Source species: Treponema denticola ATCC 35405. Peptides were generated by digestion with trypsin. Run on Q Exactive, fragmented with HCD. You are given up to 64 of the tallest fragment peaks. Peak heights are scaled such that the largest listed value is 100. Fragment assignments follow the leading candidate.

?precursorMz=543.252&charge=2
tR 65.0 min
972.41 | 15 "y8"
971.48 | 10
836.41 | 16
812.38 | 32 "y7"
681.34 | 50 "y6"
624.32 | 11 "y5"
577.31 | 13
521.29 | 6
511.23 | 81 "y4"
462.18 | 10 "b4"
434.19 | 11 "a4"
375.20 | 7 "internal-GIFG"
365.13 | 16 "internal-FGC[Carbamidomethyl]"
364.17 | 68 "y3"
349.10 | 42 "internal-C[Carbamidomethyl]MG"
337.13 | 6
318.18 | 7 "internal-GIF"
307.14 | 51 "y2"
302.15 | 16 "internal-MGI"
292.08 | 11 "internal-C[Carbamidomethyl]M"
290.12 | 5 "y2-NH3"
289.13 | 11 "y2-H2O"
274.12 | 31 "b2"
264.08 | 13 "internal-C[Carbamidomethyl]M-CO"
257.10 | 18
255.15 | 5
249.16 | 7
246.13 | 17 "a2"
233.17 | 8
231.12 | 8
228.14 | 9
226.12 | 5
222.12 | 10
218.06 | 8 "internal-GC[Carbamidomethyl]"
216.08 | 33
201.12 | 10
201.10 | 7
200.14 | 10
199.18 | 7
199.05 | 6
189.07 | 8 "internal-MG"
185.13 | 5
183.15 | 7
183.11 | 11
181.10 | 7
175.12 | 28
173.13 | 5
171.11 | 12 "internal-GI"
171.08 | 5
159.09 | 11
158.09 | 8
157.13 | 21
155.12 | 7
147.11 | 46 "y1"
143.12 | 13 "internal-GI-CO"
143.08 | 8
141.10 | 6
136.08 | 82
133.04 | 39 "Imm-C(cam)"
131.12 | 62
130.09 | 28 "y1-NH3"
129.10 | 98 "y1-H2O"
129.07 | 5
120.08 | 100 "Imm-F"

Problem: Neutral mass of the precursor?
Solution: 1084.489 Da, which is the difference m/z − 1.00728 multiplied by 2.

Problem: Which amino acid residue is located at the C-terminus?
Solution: Lysine [K].

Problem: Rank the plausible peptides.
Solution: IC[Carbamidomethyl]MGIFGC[Carbamidomethyl]K
Estimated probability: 99%
Lower-ranked matches: none close

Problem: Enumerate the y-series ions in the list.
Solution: y1, y2, y3, y4, y5, y6, y7 and y8.

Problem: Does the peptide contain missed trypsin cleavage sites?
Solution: Count: 0.

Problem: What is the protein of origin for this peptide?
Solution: Flavodoxin domain-containing protein (TDE_0261, Q73R31), residues 106 to 114.